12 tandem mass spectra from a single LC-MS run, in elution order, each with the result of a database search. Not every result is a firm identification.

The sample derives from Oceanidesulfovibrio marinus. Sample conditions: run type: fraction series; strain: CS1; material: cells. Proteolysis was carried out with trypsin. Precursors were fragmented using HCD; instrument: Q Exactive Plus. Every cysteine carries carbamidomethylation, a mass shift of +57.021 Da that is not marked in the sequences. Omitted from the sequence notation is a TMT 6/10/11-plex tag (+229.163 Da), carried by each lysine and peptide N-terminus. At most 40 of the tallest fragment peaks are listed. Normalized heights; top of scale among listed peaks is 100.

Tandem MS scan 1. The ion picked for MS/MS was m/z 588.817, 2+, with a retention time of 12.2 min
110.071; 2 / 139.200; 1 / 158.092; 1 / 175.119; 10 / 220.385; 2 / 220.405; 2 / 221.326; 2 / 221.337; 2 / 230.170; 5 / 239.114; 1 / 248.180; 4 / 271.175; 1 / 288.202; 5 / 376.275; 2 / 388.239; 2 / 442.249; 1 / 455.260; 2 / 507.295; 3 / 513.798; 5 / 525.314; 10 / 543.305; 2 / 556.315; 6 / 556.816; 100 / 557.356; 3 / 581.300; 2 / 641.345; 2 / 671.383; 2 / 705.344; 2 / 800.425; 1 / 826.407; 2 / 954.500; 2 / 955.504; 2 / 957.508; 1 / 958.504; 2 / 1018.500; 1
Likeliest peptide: M[Oxidation]EAQPSIR
Match probability: 0.90
Assigned peaks:
175.119 → y(1)
288.202 → y(2)
671.383 → y(6)
800.425 → y(7)
705.344 → b(4)
158.092 → y(1)-NH3
271.175 → y(2)-NH3
455.260 → y(4)-NH3
442.249 → b(2)-CH4SO
641.345 → b(4)-CH4SO
556.816 → parent-CH4SO++
230.170 → intact tag

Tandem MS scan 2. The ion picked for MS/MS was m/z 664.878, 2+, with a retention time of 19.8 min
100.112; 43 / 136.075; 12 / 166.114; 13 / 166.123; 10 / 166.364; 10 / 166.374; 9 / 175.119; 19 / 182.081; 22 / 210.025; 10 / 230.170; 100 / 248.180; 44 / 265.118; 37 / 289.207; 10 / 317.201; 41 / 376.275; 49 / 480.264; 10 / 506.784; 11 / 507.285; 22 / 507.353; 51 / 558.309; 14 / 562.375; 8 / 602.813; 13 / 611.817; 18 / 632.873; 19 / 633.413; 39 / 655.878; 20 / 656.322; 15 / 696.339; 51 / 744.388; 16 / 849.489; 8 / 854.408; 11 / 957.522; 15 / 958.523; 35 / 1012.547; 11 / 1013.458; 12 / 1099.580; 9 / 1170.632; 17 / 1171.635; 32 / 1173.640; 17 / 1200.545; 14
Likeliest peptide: SYTDASVK
Match probability: 0.99
Assigned peaks:
376.275 → y(1)
562.375 → y(3)
633.413 → y(4)
849.489 → y(6)
1012.547 → y(7)
506.784 → y(7)++
317.201 → b(1)
480.264 → b(2)
696.339 → b(4)
854.408 → b(6)
289.207 → a(1)
136.075 → imm Y
230.170 → intact tag

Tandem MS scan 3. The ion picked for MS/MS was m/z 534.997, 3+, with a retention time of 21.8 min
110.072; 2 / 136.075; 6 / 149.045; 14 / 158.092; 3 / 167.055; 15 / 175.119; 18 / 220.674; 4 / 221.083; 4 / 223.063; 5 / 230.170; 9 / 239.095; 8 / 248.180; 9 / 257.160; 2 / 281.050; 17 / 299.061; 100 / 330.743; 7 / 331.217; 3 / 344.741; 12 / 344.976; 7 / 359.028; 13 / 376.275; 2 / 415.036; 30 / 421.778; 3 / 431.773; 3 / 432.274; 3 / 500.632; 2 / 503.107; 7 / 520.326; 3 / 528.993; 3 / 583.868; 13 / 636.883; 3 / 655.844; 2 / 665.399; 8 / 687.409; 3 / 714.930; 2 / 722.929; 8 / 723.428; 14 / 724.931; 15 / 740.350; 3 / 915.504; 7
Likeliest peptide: TKPGPGAVYVR
Match probability: 0.99
Assigned peaks:
175.119 → y(1)
915.504 → y(9)
636.883 → y(10)++
331.217 → b(1)
344.741 → b(2)++
421.778 → b(4)++
583.868 → b(8)++
665.399 → b(9)++
714.930 → b(10)++
158.092 → y(1)-NH3
257.160 → y(2)-NH3
528.993 → parent-H2O+++
136.075 → imm Y
230.170 → intact tag

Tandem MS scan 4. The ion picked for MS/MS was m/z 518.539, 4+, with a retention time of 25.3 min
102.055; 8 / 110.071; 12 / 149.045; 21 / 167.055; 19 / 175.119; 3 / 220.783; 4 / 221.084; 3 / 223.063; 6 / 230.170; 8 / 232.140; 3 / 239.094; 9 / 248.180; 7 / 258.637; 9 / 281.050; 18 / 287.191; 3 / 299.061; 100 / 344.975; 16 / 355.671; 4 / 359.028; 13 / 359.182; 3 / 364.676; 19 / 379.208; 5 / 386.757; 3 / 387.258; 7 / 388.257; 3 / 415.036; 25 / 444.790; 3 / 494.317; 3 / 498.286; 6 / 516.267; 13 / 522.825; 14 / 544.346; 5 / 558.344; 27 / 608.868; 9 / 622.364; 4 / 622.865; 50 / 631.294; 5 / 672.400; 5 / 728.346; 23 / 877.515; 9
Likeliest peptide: KALSEGAEVPDHFGR
Match probability: 0.99
Assigned peaks:
175.119 → y(1)
232.140 → y(2)
379.208 → y(3)
516.267 → y(4)
258.637 → y(4)++
631.294 → y(5)
728.346 → y(6)
364.676 → y(6)++
494.317 → b(5)++
522.825 → b(6)++
558.344 → b(7)++
622.865 → b(8)++
672.400 → b(9)++
355.671 → y(6)-H2O++
102.055 → imm E
110.071 → imm H
230.170 → intact tag

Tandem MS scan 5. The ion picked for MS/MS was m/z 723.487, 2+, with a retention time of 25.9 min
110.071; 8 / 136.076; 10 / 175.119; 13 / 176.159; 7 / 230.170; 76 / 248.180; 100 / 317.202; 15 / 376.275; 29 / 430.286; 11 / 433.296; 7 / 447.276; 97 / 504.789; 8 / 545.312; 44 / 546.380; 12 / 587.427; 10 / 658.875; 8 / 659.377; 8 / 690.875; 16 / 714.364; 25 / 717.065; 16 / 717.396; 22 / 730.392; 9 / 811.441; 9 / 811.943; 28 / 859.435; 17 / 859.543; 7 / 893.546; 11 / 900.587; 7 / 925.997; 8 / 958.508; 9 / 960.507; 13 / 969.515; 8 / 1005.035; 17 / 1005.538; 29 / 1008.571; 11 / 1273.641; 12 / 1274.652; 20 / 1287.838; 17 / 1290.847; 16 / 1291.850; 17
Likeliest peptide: KLAEGIK
Match probability: 0.85
Could also be: something unlisted - 0.15
Assigned peaks:
376.275 → y(1)
546.380 → y(3)
859.543 → y(6)
587.427 → b(1)
900.587 → b(4)
230.170 → intact tag

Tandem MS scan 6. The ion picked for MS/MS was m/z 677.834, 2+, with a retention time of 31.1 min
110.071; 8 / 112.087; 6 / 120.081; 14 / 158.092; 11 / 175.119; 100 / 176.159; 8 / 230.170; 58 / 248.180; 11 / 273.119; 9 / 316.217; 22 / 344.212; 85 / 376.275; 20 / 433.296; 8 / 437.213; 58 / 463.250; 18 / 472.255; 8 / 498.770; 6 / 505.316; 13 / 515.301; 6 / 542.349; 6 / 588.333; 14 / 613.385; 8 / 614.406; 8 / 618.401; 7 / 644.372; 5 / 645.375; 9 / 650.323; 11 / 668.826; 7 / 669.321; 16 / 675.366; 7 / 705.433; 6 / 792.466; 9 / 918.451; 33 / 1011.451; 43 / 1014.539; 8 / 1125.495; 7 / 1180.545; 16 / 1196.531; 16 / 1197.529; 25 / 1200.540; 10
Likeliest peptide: NPFSQDFDR
Match probability: 0.99
Assigned peaks:
175.119 → y(1)
437.213 → y(3)
1011.451 → y(8)
344.212 → b(1)
588.333 → b(3)
675.366 → b(4)
918.451 → b(6)
1180.545 → b(8)
158.092 → y(1)-NH3
273.119 → y(2)-NH3
316.217 → a(1)
668.826 → parent-H2O++
669.321 → parent-NH3++
112.087 → imm R-NH3
120.081 → imm F
230.170 → intact tag

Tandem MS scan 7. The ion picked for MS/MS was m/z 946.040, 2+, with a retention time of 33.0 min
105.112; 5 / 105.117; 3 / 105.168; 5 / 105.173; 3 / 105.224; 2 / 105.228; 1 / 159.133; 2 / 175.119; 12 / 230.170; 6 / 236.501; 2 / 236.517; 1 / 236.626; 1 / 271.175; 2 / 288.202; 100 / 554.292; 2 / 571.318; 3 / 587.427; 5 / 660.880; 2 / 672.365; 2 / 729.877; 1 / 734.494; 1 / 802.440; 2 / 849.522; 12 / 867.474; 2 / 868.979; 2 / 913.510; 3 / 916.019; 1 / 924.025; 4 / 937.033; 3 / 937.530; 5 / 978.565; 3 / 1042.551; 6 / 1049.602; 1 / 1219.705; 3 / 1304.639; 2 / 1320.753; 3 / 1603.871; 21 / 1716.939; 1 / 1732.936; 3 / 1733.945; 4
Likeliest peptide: KFDEAGITPADIR
Match probability: 0.99
Assigned peaks:
175.119 → y(1)
288.202 → y(2)
571.318 → y(5)
672.365 → y(6)
913.510 → y(9)
1042.551 → y(10)
1304.639 → y(12)
587.427 → b(1)
734.494 → b(2)
849.522 → b(3)
978.565 → b(4)
1049.602 → b(5)
1219.705 → b(7)
1320.753 → b(8)
660.880 → b(8)++
1603.871 → b(11)
802.440 → b(11)++
1716.939 → b(12)
271.175 → y(2)-NH3
554.292 → y(5)-NH3
937.033 → parent-H2O++
937.530 → parent-NH3++
230.170 → intact tag

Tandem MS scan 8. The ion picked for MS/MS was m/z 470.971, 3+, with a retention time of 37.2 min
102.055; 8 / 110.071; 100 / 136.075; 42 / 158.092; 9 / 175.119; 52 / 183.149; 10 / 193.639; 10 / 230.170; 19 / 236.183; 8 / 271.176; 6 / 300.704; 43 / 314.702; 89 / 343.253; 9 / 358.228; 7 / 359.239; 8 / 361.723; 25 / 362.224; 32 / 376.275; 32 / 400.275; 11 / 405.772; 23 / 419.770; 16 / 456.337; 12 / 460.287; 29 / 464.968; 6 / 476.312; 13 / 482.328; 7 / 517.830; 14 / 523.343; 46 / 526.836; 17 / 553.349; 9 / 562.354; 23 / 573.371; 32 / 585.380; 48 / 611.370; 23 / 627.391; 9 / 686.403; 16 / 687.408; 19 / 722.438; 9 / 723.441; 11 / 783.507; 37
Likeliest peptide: RLEPILTAIR
Match probability: 0.99
Assigned peaks:
175.119 → y(1)
359.239 → y(3)
460.287 → y(4)
573.371 → y(5)
783.507 → y(7)
193.639 → b(1)++
314.702 → b(3)++
419.770 → b(5)++
476.312 → b(6)++
526.836 → b(7)++
562.354 → b(8)++
158.092 → y(1)-NH3
271.176 → y(2)-NH3
482.328 → b(2)-NH3
611.370 → b(3)-NH3
517.830 → b(7)-H2O++
553.349 → b(8)-H2O++
464.968 → parent-H2O+++
102.055 → imm E
230.170 → intact tag

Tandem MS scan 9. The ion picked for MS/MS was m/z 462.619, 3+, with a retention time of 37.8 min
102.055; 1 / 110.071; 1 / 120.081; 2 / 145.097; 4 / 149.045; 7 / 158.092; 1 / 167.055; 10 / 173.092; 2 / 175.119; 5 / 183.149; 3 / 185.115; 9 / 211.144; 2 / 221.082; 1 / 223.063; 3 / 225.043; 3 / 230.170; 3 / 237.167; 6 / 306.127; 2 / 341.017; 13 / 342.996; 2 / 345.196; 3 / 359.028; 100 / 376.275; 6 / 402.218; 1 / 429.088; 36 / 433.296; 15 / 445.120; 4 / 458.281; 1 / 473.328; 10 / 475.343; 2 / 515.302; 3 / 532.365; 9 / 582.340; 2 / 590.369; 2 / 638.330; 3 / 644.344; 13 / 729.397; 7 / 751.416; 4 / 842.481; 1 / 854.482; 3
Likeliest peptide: DIVGDLAPK
Match probability: 0.90
Assigned peaks:
376.275 → y(1)
473.328 → y(2)
237.167 → y(2)++
345.196 → b(1)
458.281 → b(2)
729.397 → b(5)
842.481 → b(6)
230.170 → intact tag

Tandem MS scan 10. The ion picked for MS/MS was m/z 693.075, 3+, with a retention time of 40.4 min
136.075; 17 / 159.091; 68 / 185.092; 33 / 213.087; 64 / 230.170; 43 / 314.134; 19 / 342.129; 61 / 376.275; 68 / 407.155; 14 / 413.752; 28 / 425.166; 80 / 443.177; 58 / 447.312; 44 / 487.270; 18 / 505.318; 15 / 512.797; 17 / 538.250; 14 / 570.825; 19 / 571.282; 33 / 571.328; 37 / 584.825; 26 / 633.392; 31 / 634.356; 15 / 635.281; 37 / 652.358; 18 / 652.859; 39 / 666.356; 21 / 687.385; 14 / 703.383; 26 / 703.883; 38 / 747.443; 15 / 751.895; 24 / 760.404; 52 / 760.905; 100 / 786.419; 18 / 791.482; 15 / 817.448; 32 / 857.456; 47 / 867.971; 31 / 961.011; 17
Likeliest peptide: GQLVQAM[Oxidation]VLTGSGTIK
Match probability: 0.60
Could also be: something unlisted - 0.40
Assigned peaks:
376.275 → y(1)
791.482 → y(6)
230.170 → intact tag

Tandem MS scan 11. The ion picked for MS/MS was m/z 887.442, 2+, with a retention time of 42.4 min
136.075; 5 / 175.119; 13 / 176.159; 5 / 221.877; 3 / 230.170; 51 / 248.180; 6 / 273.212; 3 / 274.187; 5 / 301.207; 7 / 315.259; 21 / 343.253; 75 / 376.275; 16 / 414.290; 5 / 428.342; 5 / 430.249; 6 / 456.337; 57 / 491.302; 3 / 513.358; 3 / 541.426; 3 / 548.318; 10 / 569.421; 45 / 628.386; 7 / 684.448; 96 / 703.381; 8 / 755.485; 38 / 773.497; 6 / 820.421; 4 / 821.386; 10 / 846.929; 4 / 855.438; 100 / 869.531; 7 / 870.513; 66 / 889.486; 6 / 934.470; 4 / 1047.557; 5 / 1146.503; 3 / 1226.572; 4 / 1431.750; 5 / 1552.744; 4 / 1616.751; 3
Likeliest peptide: AEFEDLLYQNM[Oxidation]R
Match probability: 0.90
Assigned peaks:
175.119 → y(1)
301.207 → b(1)
430.249 → b(2)
821.386 → b(5)
934.470 → b(6)
1047.557 → b(7)
889.486 → y(7)-CH4SO
273.212 → a(1)
855.438 → parent-CH4SO++
136.075 → imm Y
230.170 → intact tag

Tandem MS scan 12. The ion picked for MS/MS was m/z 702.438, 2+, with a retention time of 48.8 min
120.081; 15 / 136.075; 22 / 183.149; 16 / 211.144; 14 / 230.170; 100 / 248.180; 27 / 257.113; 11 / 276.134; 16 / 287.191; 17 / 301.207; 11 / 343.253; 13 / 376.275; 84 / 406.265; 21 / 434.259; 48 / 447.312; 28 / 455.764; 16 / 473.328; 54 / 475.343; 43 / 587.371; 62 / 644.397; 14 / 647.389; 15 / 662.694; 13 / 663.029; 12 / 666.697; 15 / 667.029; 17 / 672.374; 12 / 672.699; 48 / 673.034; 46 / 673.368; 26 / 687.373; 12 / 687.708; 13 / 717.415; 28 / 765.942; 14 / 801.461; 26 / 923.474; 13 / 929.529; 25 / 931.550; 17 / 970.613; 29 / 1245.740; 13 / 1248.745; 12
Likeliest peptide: GFPLIGDVK
Match probability: 0.99
Assigned peaks:
376.275 → y(1)
475.343 → y(2)
647.389 → y(4)
970.613 → y(7)
287.191 → b(1)
434.259 → b(2)
644.397 → b(4)
929.529 → b(7)
406.265 → a(2)
120.081 → imm F
230.170 → intact tag